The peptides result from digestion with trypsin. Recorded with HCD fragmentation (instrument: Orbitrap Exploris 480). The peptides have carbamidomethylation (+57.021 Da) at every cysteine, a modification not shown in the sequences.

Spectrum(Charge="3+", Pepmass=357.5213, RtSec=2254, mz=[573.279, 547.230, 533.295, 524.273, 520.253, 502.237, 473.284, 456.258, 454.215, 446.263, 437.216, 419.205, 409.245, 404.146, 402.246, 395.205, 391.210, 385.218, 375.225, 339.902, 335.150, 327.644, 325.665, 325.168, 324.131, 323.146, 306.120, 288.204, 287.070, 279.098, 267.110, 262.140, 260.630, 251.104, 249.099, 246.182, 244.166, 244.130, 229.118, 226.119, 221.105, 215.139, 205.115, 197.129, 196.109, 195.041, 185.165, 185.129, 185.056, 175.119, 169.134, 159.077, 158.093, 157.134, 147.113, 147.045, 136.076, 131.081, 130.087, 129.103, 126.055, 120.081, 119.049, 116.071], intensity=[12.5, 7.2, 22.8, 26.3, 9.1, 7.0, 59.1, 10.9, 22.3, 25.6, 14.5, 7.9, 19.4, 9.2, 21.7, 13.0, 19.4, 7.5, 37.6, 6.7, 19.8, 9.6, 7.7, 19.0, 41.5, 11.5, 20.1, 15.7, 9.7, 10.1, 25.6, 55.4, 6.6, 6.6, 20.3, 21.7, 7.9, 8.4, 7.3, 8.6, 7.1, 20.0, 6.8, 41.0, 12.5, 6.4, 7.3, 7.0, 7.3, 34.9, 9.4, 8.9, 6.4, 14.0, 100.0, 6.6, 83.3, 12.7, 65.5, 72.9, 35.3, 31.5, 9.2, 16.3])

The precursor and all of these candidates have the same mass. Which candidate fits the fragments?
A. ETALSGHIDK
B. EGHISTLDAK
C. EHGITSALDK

Option C, EHGITSALDK. b and y ions matched in the spectrum: 4 for A, 4 for B and 8 for C.

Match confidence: very strong
Annotation:
147.113,y1
262.140,y2
375.225,y3
446.263,y4
533.295,y5
267.110,b2
324.131,b3
437.216,b4
129.103,y1-H2O
130.087,y1-NH3
244.130,y2-H2O
249.099,b2-H2O
306.120,b3-H2O
419.205,b4-H2O
520.253,b5-H2O
260.630,b5-H2O++